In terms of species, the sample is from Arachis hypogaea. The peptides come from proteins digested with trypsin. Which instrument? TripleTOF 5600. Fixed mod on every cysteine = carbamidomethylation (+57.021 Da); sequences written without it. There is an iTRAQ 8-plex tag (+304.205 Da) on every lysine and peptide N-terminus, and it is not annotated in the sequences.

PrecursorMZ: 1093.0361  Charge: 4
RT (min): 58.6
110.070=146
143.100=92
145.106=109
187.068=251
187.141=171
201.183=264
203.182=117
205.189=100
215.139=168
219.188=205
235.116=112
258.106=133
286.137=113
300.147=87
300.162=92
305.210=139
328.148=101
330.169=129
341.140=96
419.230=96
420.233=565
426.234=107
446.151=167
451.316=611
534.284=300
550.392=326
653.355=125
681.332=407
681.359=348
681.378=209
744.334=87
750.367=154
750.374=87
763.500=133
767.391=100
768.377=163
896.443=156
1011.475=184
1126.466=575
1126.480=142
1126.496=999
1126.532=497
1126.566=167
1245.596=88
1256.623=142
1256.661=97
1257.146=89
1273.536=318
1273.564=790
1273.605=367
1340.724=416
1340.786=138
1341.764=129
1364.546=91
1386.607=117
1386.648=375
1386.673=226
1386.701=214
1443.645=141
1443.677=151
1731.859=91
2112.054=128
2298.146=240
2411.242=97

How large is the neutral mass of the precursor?
4368.115 Da, which is the difference m/z − 1.00728 multiplied by 4.

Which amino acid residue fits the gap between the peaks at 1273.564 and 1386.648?
The separation is 113.084, consistent with leucine or isoleucine (L/I) at residue mass 113.084.

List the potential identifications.
DNFSQDDFLGEATITLDAVFDEGSHPETSYNVVK
Confidence: 99%

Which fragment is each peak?
ion	m/z
imm H	110.070
int(TI)	215.139
tag ion	305.210
int(PET)	328.148
int(TLD)	330.169
b1	420.233
int(SQDD)	446.151
y1	451.316
b2	534.284
y2	550.392
a3	653.355
b3	681.359
b4-H2O	750.374
y4	763.500
b4	768.377
b5	896.443
b6	1011.475
b7	1126.496
y20++	1256.623
b8	1273.564
y9	1340.724
b9	1386.648
b10	1443.677
y16	2112.054
y18	2298.146
y19	2411.242